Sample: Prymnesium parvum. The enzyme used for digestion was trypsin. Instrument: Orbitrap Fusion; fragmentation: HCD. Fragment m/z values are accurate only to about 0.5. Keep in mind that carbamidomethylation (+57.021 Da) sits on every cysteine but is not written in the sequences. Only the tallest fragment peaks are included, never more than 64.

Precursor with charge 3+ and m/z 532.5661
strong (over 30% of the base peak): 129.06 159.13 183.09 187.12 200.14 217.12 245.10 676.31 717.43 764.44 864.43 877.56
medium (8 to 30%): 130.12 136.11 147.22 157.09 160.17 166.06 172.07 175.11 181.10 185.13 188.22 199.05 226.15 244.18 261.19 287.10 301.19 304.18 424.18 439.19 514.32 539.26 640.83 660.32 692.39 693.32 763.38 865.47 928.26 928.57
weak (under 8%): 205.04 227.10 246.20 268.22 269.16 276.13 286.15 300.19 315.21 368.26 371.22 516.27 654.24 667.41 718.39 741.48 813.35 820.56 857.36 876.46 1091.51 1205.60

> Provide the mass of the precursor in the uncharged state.
Mass (neutral) 1594.676 Da, computed as (m/z − 1.00728) × 3.

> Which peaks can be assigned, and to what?
147.22 y_1 +K, 261.19 y_2 +N, 424.18 y_3 +Y, 539.26 y_4 +D, 654.24 y_5 +D, 741.48 y_6 +S, 371.22 y_6++, 640.83 y_12++, 676.31 y_13++ +A, 245.10 b_2 +DE, 129.06 y_1-H2O, 244.18 y_2-NH3, 667.41 y_13-H2O++, 217.12 a_2, 136.11 imm. Y

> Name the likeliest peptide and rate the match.
DEASRPAGASDDYNK
Conf.: secure

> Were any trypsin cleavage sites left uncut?
Zero.